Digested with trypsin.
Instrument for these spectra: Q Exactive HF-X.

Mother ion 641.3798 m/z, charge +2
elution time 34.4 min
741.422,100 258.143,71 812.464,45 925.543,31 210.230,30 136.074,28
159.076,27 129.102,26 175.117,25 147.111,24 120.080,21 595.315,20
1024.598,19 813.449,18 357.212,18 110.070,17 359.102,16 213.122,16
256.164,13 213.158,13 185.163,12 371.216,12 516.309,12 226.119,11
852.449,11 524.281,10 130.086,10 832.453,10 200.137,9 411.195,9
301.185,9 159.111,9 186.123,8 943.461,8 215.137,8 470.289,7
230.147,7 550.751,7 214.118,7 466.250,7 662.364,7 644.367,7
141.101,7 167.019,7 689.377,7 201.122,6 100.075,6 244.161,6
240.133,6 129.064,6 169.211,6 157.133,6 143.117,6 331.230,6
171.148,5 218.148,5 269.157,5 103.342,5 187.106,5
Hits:
1. TGVVLAPQGGALAK - 99%
Modifications: none
Elemental formula: C57H100N16O17
Calculated monoisotopic mass: 1280.7452 Da
Precursor error: -0.1 ppm
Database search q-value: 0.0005
Residues whose order the peaks leave open: T1-G2, G9-A11
Peaks accounted for:
741.422  y8
258.143  b3
812.464  y9
925.543  y10
159.076  b2
129.102  y1-H2O
147.111  y1
1024.598  y11
357.212  b4
256.164  GVV internal
213.158  VL internal
185.163  VL-CO internal
371.216  y8 2+
516.309  y6
226.119  PQ internal
524.281  PQGGAL internal
130.086  y1-NH3
200.137  y2-H2O
411.195  PQGGA internal
470.289  b5
230.147  a3
644.367  y7
201.122  y2-NH3
240.133  b3-H2O
129.064  GA internal
331.230  y3
218.148  y2